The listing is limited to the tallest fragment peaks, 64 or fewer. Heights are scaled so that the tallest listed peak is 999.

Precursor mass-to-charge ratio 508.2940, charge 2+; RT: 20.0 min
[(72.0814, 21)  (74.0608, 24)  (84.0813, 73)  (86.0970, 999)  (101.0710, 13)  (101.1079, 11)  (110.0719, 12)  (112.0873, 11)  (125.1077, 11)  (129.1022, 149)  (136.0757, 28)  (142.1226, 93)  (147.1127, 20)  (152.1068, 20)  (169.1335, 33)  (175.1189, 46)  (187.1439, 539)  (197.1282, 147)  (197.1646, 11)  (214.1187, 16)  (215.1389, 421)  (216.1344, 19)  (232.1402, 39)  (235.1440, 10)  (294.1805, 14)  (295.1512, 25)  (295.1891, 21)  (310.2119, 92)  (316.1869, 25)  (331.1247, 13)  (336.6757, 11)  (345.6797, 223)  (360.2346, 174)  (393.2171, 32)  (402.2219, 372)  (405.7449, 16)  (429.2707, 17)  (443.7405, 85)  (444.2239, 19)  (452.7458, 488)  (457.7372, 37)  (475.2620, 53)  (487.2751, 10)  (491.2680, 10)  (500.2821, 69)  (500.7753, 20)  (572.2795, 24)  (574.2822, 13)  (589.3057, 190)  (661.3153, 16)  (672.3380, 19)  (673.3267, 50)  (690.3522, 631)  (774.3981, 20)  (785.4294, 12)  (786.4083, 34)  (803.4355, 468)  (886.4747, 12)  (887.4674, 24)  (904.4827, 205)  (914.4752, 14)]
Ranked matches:
#1 KLLSPSNEK - 99%
Modifications: none
Molecular formula: C44H78N12O15
Intensity explained: 21%
Protein: Ubiquitin carboxyl-terminal hydrolase 10 (USP10, Q14694)
Taxon: Homo sapiens
Measured neutral mass: 1014.573 Da
Stretches of unproven order: K1-L2, P5-E8
Identified fragments: K-NH3 immonium = 84.0813, L/I immonium = 86.0970, a1 = 101.1079, y1-H2O = 129.1022, y1 = 147.1127, y5 = 574.2822, y6 = 661.3153, y7 = 774.3981

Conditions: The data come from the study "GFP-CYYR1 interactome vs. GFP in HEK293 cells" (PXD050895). This one is from Homo sapiens. Conditions of this sample: strain: HEK293; material: cell lysate; extract: GFP-Trap affinity pull-down. The sample was digested using trypsin. For these measurements the instrument was Q Exactive HF-X and fragmentation was done by HCD.